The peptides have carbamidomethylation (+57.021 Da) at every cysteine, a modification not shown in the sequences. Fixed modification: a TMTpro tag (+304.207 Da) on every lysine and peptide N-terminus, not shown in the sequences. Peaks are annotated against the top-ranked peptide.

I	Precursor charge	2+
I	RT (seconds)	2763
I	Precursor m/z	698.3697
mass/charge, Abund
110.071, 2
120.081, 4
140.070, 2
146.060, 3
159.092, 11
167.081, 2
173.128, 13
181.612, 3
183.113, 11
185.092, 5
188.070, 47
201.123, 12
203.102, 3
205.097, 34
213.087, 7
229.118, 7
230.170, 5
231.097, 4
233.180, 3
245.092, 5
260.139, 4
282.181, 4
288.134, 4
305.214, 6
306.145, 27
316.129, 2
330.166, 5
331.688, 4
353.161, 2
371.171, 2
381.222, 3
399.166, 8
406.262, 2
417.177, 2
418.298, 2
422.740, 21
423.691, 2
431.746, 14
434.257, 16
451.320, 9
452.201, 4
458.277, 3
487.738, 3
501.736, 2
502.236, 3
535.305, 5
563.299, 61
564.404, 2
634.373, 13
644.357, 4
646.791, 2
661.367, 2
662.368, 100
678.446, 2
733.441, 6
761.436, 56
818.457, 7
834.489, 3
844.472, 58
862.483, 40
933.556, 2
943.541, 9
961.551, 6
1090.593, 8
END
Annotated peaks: {"y1": 205.097, "y2": 306.145, "b1": 434.257, "b2": 563.299, "b3": 662.368, "b4": 761.436, "b5": 862.483, "b6": 961.551, "b7": 1090.593, "y2-H2O": 288.134, "y3-H2O": 417.177, "b3-H2O": 644.357, "b5-H2O": 844.472, "b6-H2O": 943.541, "a1": 406.262, "a2": 535.305, "a3": 634.373, "a4": 733.441, "a5": 834.489, "a6": 933.556, "VT-CO internal": 173.128, "VT-H2O internal": 183.113, "VT internal": 201.123, "ET-CO internal": 203.102, "ET-H2O internal": 213.087, "EV internal": 229.118, "ET internal": 231.097, "TVE internal": 330.166, "imm(W)": 159.092, "whole tag": 305.214}
Shortlist:
#1 EEVVTVETW 0.99
Elemental formula: C57[13C]7H99N11[15N]2O21 | Calculated mass: 1394.7254 Da | Precursor error: -0.4 ppm | Bonds covered: 8 of 8 | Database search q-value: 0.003 | Source protein: Glutathione S-transferase P (GSTP1, P09211) | Position in protein: 31-39 | Taxon: Homo sapiens | Precursor neutral mass: 1394.725 Da | Termini: one end was not made by the enzyme | Order not shown by the fragments: none

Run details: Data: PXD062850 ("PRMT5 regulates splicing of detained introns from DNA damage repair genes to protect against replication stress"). This one is from Homo sapiens. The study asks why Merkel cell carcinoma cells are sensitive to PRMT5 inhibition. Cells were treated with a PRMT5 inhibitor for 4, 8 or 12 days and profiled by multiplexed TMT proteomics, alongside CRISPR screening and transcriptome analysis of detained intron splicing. Sample details: material: Merkel cell carcinoma cells. Protease used: trypsin. Acquisition: HCD on Orbitrap Eclipse.